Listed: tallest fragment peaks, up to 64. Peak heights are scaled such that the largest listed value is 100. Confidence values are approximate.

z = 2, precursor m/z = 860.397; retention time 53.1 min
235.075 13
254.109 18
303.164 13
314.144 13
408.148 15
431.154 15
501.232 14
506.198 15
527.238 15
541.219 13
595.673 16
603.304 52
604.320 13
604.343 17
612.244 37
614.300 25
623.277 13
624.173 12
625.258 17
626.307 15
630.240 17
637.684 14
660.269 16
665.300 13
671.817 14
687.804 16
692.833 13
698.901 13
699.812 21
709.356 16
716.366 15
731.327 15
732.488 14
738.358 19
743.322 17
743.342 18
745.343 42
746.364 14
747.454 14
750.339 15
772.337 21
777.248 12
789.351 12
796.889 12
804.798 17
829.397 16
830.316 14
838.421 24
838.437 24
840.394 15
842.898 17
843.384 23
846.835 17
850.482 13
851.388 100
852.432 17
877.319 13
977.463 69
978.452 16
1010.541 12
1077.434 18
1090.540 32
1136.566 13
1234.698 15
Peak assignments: y5 (603.30), y8 (977.46), y9 (1090.54), y10^2 (614.30), y11^2 (671.82), y12^2 (745.34), b5 (630.24), b6 (743.34), b5-18 (612.24), precursor-18^2 (851.39)
Matches: {"ETFN[+0.9840]HLTSWLEDAR": "likely, 75%"}
Neutral mass: 1718.779 Da

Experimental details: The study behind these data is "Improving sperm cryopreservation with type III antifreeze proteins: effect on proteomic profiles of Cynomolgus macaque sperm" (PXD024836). Conditions of this sample: organism: Macaca fascicularis; material: sperm. For digestion, trypsin was used. The peptides were measured on timsTOF Pro.